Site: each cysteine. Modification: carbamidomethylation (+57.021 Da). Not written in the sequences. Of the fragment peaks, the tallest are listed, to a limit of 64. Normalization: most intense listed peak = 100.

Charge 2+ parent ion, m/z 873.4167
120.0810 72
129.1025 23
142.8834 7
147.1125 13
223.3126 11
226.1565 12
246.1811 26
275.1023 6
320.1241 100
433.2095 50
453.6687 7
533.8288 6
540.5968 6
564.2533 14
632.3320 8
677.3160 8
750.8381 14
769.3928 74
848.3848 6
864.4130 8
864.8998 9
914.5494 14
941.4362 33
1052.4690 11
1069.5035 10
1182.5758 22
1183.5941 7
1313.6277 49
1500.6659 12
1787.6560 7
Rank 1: DGFIMLQGDHRDDVK
Reliability: 99%
Other possibilities: none
Mods: none
Monoisotopic mass: 1744.8203 Da
Error: -0.8 ppm
Source protein: Protein translation factor SUI1 homolog (NVIE_001560, A0A060HL74)
Neutral mass: 1744.819 Da
Peaks accounted for:
120.0810 72 immonium F
129.1025 23 y(1)-H2O
142.8834 7 ?
147.1125 13 y(1)
223.3126 11 ?
226.1565 12 ?
246.1811 26 y(2)
275.1023 6 ?
320.1241 100 b(3)
433.2095 50 b(4)
453.6687 7 ?
533.8288 6 ?
540.5968 6 ?
564.2533 14 b(5)
632.3320 8 y(5)
677.3160 8 ?
750.8381 14 b(13)(2+)
769.3928 74 y(6)
848.3848 6 ?
864.4130 8 p-H2O(2+)
864.8998 9 p-NH3(2+)
914.5494 14 ?
941.4362 33 y(8)
1052.4690 11 y(9)-NH3
1069.5035 10 y(9)
1182.5758 22 y(10)
1183.5941 7 ?
1313.6277 49 y(11)
1500.6659 12 b(13)
1787.6560 7 ?

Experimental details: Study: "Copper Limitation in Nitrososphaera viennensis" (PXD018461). The sample was sourced from Nitrososphaera viennensis EN76. The sample: strain: EN76; material: cells; treatment: copper limitation (TETA chelator); time: 13 days; extract: TRIzol protein extract. The peptides result from digestion with trypsin. Run on Q Exactive Plus. These are deconvoluted peaks, so an ion of higher charge, the precursor included, can appear at its 1+ m/z.